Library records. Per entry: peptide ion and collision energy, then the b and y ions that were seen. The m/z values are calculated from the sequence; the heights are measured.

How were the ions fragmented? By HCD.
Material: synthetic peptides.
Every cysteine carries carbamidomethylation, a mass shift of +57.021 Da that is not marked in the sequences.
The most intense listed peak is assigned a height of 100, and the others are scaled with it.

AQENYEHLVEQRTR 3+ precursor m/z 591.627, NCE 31
175.119 [4%] <y1>
200.103 [24%] <b2>
276.167 [1%] <y2>
280.667 [6%] <y4^2+>
329.146 [3%] <b3>
345.188 [1%] <y5^2+>
394.722 [2%] <y6^2+>
451.264 [4%] <y7^2+>
519.794 [14%] <y8^2+>
560.326 [4%] <y4>
584.315 [13%] <y9^2+>
665.847 [18%] <y10^2+>
722.868 [33%] <y11^2+>
787.390 [100%] <y12^2+>
851.419 [4%] <y13^2+>

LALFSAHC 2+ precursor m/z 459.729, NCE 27
179.048 [5%] <y1>
185.128 [76%] <b2>
298.213 [15%] <b3>
311.126 [2%] <y5^2+>
316.107 [43%] <y2>
367.668 [9%] <y6^2+>
387.145 [13%] <y3>
403.187 [1%] <y7^2+>
445.281 [1%] <b4>
474.177 [58%] <y4>
621.245 [91%] <y5>
734.329 [100%] <y6>
740.409 [1%] <b7>
805.366 [47%] <y7>

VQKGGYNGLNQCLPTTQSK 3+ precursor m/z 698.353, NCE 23
147.113 [2%] <y1>
228.134 [9%] <b2>
234.145 [6%] <y2>
331.179 [17%] <y6^2+>
362.203 [4%] <y3>
387.721 [2%] <y7^2+>
402.704 [1%] <b8^2+>
459.246 [2%] <b9^2+>
463.251 [8%] <y4>
467.737 [3%] <y8^2+>
516.267 [3%] <b10^2+>
531.766 [6%] <y9^2+>
564.299 [3%] <y5>
580.296 [11%] <b11^2+>
588.788 [12%] <y10^2+>
633.336 [4%] <b6>
645.330 [2%] <y11^2+>
660.312 [11%] <b12^2+>
661.352 [100%] <y6>
673.840 [1%] <y12^2+>
716.854 [7%] <b13^2+>
747.378 [2%] <b7>
774.436 [24%] <y7>
804.400 [4%] <b8>
812.393 [2%] <y14^2+>
917.484 [8%] <b9>
930.457 [2%] <b17^2+>
933.462 [8%] <y17^2+>
934.466 [27%] <y8>
997.492 [2%] <y18^2+>
1031.527 [3%] <b10>
1062.525 [7%] <y9>
1176.568 [6%] <y10>

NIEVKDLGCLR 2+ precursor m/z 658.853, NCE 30
175.119 [11%] <y1>
228.134 [76%] <b2>
288.203 [2%] <y2>
357.177 [75%] <b3>
431.234 [16%] <y7^2+>
448.234 [3%] <y3>
456.245 [16%] <b4>
480.768 [26%] <y8^2+>
505.255 [32%] <y4>
545.290 [52%] <y9^2+>
601.832 [25%] <y10^2+>
618.339 [51%] <y5>
699.367 [16%] <b6>
733.366 [86%] <y6>
812.451 [6%] <b7>
861.461 [100%] <y7>
960.530 [75%] <y8>
1089.572 [89%] <y9>

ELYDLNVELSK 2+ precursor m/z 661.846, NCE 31
147.113 [64%] <y1>
234.145 [44%] <y2>
243.134 [69%] <b2>
347.229 [30%] <y3>
476.271 [41%] <y4>
540.782 [12%] <y9^2+>
575.340 [35%] <y5>
689.383 [84%] <y6>
802.467 [70%] <y7>
917.494 [100%] <y8>
1080.557 [100%] <y9>

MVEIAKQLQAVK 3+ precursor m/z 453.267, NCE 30
147.113 [78%] <y1>
231.116 [45%] <b2>
246.181 [19%] <y2>
317.218 [19%] <y3>
343.713 [2%] <y6^2+>
360.159 [14%] <b3>
407.761 [22%] <y7^2+>
443.279 [48%] <y8^2+>
445.277 [10%] <y4>
473.243 [2%] <b4>
499.821 [45%] <y9^2+>
544.280 [2%] <b5>
558.361 [27%] <y5>
564.343 [100%] <y10^2+>
613.877 [74%] <y11^2+>
686.420 [48%] <y6>
800.433 [3%] <b7>
814.515 [29%] <y7>
885.552 [47%] <y8>
998.636 [7%] <y9>

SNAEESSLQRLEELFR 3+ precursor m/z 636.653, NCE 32
175.119 [10%] <y1>
202.082 [60%] <b2>
273.119 [17%] <b3>
322.187 [2%] <y2>
402.162 [3%] <b4>
435.271 [7%] <y3>
481.775 [5%] <y7^2+>
531.205 [1%] <b5>
545.804 [8%] <y8^2+>
564.314 [6%] <y4>
602.346 [7%] <y9^2+>
645.862 [20%] <y10^2+>
689.378 [65%] <y11^2+>
693.357 [4%] <y5>
753.899 [100%] <y12^2+>
806.441 [4%] <y6>
818.420 [70%] <y13^2+>
853.939 [90%] <y14^2+>
910.961 [3%] <y15^2+>

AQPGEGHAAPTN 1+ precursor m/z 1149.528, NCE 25
331.161 [1%] <y3>
610.294 [5%] <y6>
667.316 [10%] <y7>
677.300 [14%] <b7>
748.337 [33%] <b8>
819.374 [100%] <b9>
950.433 [66%] <y10>
1017.475 [6%] <b11>

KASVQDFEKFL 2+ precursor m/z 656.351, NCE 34
132.102 [13%] <y1>
200.139 [31%] <b2>
257.653 [1%] <b5^2+>
279.170 [100%] <y2>
287.171 [13%] <b3>
315.166 [13%] <b6^2+>
386.240 [19%] <b4>
388.701 [1%] <b7^2+>
407.265 [33%] <y3>
514.298 [14%] <b5>
517.269 [3%] <b9^2+>
536.308 [6%] <y4>
590.803 [31%] <b10^2+>
629.325 [32%] <b6>
683.376 [4%] <y5>
776.394 [19%] <b7>
905.436 [52%] <b8>
926.462 [3%] <y7>
1025.530 [2%] <y8>
1033.531 [23%] <b9>
1112.562 [5%] <y9>
1180.600 [1%] <b10>
1183.599 [3%] <y10>